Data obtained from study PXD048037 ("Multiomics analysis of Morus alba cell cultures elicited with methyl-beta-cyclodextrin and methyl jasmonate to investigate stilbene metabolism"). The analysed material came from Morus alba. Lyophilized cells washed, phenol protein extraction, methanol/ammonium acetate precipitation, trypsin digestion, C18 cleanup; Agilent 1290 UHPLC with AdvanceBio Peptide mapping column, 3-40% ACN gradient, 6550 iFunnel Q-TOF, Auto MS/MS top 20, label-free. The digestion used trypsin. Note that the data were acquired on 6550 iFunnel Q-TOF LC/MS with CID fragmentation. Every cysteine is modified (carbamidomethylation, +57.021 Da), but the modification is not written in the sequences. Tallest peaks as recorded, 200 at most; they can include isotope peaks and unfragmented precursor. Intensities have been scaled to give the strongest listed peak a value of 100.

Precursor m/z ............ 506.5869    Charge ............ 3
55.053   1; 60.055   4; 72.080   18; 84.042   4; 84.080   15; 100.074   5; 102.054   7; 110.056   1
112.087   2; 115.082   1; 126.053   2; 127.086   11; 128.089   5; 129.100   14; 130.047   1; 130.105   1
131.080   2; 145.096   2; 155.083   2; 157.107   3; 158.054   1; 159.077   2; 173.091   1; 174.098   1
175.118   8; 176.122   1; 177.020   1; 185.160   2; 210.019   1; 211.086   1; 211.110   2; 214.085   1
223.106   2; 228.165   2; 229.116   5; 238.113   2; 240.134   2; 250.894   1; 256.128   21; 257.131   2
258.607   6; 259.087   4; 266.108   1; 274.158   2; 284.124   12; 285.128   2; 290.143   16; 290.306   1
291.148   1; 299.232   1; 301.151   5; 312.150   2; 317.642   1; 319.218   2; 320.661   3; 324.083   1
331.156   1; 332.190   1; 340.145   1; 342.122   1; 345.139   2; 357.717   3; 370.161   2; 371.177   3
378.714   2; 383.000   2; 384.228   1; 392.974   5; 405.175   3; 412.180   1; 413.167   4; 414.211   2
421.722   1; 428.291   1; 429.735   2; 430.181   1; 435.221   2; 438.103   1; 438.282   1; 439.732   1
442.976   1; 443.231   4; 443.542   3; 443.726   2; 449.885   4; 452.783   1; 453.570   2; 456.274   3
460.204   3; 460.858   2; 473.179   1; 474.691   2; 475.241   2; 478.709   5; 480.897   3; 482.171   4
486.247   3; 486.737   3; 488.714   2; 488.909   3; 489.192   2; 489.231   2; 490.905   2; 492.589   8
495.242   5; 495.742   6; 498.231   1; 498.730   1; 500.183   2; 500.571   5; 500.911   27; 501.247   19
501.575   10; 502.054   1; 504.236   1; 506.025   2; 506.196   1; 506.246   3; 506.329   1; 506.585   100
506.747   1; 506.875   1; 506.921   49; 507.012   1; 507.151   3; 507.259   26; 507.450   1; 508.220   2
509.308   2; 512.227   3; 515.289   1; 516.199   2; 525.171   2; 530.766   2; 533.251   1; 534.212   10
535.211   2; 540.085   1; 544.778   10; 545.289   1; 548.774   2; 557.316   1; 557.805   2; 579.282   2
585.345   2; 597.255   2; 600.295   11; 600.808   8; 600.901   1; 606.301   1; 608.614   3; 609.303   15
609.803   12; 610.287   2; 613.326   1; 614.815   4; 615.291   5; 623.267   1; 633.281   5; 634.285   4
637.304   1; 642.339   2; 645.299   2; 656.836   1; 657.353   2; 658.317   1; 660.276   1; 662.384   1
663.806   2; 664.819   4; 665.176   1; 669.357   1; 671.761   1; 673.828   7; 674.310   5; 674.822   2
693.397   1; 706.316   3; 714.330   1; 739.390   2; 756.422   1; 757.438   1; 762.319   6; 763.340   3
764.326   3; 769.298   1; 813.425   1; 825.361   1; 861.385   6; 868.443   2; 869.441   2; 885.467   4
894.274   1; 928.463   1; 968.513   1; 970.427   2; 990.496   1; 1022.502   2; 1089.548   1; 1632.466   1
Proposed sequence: K(carb)EEVKVEVEDDR
Confidence in the match: 0.85
Alternative assignments: something else (0.15)
Monoisotopic mass: 1516.7369 Da; Intensity explained: 62%; Bond coverage: 11 of 11; Measured neutral mass: 1516.739 Da; Stretches of unproven order: none
Assigned peaks: [(72.080, "immonium V"), (84.080, "immonium K-NH3"), (102.054, "immonium E"), (112.087, "immonium R-NH3"), (157.107, "y1-H2O"), (175.118, "y1"), (176.122, "y1 iso1"), (229.116, "int(EV)"), (256.128, "b4-H2O²⁺"), (258.607, "y4-H2O²⁺"), (284.124, "b2-NH3"), (285.128, "b2-NH3 iso1"), (290.143, "y2"), (291.148, "y2 iso1"), (301.151, "b2"), (320.661, "b5-NH3²⁺"), (378.714, "b6²⁺"), (405.175, "y3"), (412.180, "b3-H2O"), (413.167, "b3-NH3"), (443.231, "b7²⁺"), (486.247, "y8-H2O²⁺"), (486.737, "y8-NH3²⁺"), (495.242, "y8²⁺"), (495.742, "y8²⁺ iso1"), (500.571, "parent-H2O³⁺"), (500.911, "parent-NH3³⁺"), (501.247, "parent-NH3³⁺ iso1"), (506.585, "parent³⁺"), (506.921, "parent³⁺ iso1"), (507.259, "parent³⁺ iso2"), (512.227, "b4-NH3"), (516.199, "y4-H2O"), (534.212, "y4"), (535.211, "y4 iso1"), (544.778, "y9²⁺"), (548.774, "b9-NH3²⁺"), (600.295, "y10-H2O²⁺"), (606.301, "b10-NH3²⁺"), (609.303, "y10²⁺"), (609.803, "y10²⁺ iso1"), (614.815, "b10²⁺"), (633.281, "y5"), (634.285, "y5 iso1"), (657.353, "b5"), (663.806, "b11-NH3²⁺"), (664.819, "y11-H2O²⁺"), (673.828, "y11²⁺"), (739.390, "b6-NH3"), (756.422, "b6"), (762.319, "y6"), (861.385, "y7"), (868.443, "b7-NH3"), (869.441, "b7-NH3 iso1"), (885.467, "b7")]